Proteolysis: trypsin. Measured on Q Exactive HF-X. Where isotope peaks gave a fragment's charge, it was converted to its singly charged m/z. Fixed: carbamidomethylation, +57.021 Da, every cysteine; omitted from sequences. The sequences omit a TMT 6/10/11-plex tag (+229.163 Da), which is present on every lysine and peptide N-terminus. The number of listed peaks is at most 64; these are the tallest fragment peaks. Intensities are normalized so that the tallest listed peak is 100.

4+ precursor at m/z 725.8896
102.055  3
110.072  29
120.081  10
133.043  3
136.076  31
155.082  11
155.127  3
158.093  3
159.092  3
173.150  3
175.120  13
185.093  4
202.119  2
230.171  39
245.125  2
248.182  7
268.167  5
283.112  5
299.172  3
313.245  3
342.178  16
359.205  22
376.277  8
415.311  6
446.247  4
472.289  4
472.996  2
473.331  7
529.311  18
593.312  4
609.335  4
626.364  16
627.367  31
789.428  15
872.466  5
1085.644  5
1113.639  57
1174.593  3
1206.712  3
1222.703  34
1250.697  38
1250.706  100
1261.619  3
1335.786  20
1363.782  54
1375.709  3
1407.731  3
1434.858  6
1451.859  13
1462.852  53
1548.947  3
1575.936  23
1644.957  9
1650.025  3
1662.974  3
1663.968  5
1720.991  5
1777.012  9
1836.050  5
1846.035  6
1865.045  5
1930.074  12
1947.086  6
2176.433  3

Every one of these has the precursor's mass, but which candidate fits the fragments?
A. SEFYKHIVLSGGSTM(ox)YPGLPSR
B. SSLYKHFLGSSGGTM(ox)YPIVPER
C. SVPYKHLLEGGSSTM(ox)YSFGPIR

A
Ion types: b and y; matched: 15 for A, 2 for B and 1 for C.

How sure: confident
Explained peaks: imm. E (102.055), imm. H (110.072), imm. F (120.081), imm. Y (136.076), internal PG (155.082), y1-NH3+ (158.093), y1+ (175.120), internal PS (185.093), tag ion (230.171), y2-NH3+ (245.125), internal PGL (268.167), y3-NH3+ (342.178), y3+ (359.205), b2+ (446.247), y4+ (472.289), y5+ (529.311), b3+ (593.312), y6-NH3+ (609.335), y6+ (626.364), y7+ (789.428), y8-CH4SO+ (872.466), a5+ (1085.644), b5+ (1113.639), y12-CH4SO+ (1174.593), a6+ (1222.703), b6+ (1250.697), y13-CH4SO+ (1261.619), a7+ (1335.786), b7+ (1363.782), a8+ (1434.858), b8+ (1462.852), b9+ (1575.936), b10-H2O+ (1644.957), b10+ (1662.974), b10+ iso1 (1663.968), b12+ (1777.012), b13-H2O+ (1846.035), b14-H2O+ (1947.086)